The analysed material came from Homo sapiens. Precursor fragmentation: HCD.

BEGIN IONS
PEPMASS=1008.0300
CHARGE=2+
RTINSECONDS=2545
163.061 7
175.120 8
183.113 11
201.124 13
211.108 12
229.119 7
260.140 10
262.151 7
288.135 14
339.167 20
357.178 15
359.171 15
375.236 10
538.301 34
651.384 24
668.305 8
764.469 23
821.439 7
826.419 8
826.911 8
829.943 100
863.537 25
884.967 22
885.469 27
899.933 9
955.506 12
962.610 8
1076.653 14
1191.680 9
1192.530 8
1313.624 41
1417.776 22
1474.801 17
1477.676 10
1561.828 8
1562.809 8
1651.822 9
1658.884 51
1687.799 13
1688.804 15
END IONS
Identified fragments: 175.120 -> y1+ | 262.151 -> y2+ | 375.236 -> y3+ | 538.301 -> y4+ | 651.384 -> y5+ | 764.469 -> y6+ | 863.537 -> y7+ | 962.610 -> y8+ | 1076.653 -> y9+ | 1191.680 -> y10+ | 1417.776 -> y12+ | 1474.801 -> y13+ | 1561.828 -> y14+ | 1658.884 -> y15+ | 829.943 -> y15++ | 229.119 -> b2+ | 357.178 -> b3+ | 884.967 -> y16-H2O++ | 211.108 -> b2-H2O+ | 339.167 -> b3-H2O+ | 201.124 -> a2+ | 885.469 -> y16-H2O++ isotope
Candidate peptides:
#1 EVQPSGPEDNVVIIYLSR | 99%
Error: +4.1 ppm; Explained intensity: 69%; Precursor neutral mass: 2014.045 Da